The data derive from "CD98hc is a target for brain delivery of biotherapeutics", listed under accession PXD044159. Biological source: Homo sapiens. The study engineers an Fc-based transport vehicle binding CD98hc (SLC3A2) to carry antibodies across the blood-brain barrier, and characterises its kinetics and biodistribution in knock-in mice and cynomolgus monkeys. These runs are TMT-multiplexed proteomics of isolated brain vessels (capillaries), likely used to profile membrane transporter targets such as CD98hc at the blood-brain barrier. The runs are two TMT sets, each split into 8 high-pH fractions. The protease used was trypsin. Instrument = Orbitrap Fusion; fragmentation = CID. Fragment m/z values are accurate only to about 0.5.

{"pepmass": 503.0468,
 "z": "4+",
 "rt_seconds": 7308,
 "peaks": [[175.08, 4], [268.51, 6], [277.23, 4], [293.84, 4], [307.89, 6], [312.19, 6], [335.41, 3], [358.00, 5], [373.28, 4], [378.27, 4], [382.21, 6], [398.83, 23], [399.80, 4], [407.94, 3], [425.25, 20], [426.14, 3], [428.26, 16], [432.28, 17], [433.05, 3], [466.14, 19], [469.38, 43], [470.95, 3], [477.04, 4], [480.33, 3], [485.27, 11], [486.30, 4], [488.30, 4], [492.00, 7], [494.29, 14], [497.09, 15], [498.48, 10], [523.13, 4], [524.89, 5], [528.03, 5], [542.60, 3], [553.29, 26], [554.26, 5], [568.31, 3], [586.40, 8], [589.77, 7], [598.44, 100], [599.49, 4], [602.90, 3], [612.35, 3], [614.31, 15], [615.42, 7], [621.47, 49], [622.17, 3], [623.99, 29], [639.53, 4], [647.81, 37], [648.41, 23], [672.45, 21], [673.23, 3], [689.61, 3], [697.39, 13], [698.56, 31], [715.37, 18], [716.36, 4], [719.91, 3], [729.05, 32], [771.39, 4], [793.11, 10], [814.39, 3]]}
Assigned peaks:
- y1+ +R, 175.08
- y2+ +H, 312.19
- y3+ +L, 425.25
- y4+ +Q, 553.29
- y8++, 524.89
- y9++ +F, 598.44
- y10++ +V, 647.81
- y10+++, 432.28
- y11++ +T, 698.56
- y11+++, 466.14
- b2+ +(+229.16)-VV, 428.26
- b3+ +W, 614.31
- b4+ +T, 715.37
- b5+ +V, 814.39
- b8++ +FRE, 623.99
- b9++ +P, 672.45
- b10++ +I, 729.05
- b11++ +Q, 793.11
- b4-H2O+, 697.39
- a3+, 586.40
- parent-H2O++++, 498.48
- y3+ isotope, 426.14
- y4+ isotope, 554.26
- b3+ isotope, 615.42
- b4+ isotope, 716.36
Hits:
- (+229.16)-VVWTVFREPIQLHR [almost certain]
Mods: a TMT 6/10/11-plex tag on the N-terminus; Matched intensity: 60%; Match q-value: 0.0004; Protein match: Carbonic anhydrase 4 (CA4, P22748); Protein positions: 233-246; Taxon: Homo sapiens; Order taken from the database: V1-V2, R7-E8